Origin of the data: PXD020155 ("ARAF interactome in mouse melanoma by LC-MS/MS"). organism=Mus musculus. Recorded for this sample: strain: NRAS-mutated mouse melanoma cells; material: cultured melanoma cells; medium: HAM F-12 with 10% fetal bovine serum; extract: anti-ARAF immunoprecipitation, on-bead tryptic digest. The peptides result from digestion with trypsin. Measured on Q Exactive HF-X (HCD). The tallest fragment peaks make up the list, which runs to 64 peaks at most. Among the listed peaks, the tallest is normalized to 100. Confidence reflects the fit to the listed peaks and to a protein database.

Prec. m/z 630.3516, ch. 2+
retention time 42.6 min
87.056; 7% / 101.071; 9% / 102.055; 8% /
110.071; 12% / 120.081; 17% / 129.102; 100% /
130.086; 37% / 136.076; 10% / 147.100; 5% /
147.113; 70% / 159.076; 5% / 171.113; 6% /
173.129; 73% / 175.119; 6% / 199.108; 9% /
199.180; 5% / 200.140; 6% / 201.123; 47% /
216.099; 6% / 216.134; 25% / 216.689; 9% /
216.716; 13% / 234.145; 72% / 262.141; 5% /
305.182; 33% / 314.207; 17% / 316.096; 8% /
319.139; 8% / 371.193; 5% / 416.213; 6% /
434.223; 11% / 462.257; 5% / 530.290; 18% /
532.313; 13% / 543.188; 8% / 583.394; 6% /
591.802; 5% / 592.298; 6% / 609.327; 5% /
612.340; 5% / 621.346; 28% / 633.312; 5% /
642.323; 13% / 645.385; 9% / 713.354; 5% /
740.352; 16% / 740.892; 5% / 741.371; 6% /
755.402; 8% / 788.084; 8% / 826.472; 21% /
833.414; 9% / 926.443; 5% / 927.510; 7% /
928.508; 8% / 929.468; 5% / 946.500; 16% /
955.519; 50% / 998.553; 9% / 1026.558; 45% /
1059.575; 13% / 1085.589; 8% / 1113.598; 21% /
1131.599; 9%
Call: SLILRNEEASK
Chance of being right: 0.99
PTMs: none
Chemical formula: C53H94N16O19
Calculated mass: 1258.6881 Da
Mass error: +0.4 ppm
Share of listed intensity explained: 71%
Bond coverage: 8 of 10
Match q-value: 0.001
Cleavage: one end was not made by the enzyme
Order taken from the database: S1-L2, N6-E7
Peak annotations:
129.10: y_1-H2O
173.13: a_2
234.15: y_2
147.11: y_1
955.52: b_8
201.12: b_2
1026.56: b_9
130.09: y_1-NH3
305.18: y_3
621.35: parent-H2O++
216.13: y_2-H2O
1113.60: b_10
826.47: b_7
530.29: y_9++
314.21: b_3
946.50: y_8
1059.58: y_9
434.22: y_4
833.41: y_7
1085.59: a_10
102.06: imm(E)
87.06: imm(N)
583.39: b_5
416.21: y_4-H2O
929.47: y_8-NH3
159.08: int AS